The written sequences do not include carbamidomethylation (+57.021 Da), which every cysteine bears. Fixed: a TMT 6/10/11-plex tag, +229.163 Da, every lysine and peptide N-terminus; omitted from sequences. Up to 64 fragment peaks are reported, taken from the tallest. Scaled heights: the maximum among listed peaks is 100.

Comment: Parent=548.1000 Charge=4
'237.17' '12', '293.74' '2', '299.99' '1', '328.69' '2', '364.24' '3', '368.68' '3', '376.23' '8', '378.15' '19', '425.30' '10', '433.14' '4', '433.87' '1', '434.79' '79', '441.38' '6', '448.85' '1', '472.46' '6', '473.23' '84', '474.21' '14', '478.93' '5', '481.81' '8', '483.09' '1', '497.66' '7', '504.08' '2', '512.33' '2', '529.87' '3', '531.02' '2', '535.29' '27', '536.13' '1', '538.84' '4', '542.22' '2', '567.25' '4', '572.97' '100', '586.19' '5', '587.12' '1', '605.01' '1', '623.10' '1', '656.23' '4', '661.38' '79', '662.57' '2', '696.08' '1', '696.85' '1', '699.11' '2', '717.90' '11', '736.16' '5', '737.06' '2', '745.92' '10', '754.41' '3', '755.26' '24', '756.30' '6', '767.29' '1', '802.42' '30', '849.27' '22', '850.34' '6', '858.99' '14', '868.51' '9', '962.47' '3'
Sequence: IAQGGVLPNIQAVLLPK - confident, 99%
Elemental formula: C96[13C]8H179N23[15N]2O25 | Monoisotopic mass: 2188.3713 Da | Share of listed intensity explained: 62% | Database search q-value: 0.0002 | Measured neutral mass: 2188.371 Da | Termini: one end was not made by the enzyme | Order not shown by the fragments: I1-G5, P8-V13
Marked peaks: 473.23 = y2 | 434.79 = b7²⁺ | 661.38 = y10²⁺ | 802.42 = b14²⁺ | 755.26 = b6 | 378.15 = b6²⁺ | 858.99 = b15²⁺ | 474.21 = y2 iso1 | 237.17 = y2²⁺ | 717.90 = y11²⁺ | 745.92 = b13²⁺ | 868.51 = b7 | 376.23 = y1 | 756.30 = b6 iso1 | 586.19 = y3 | 656.23 = b5 | 293.74 = y3²⁺ | 587.12 = y3 iso1

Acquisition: Biological source: Mus musculus. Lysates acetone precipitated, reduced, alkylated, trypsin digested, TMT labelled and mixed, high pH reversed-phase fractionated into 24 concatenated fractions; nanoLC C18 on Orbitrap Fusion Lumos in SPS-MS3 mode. Proteins were proteolysed with trypsin. The experiment used CID for fragmentation. Expect fragment mass errors of up to 0.5 m/z.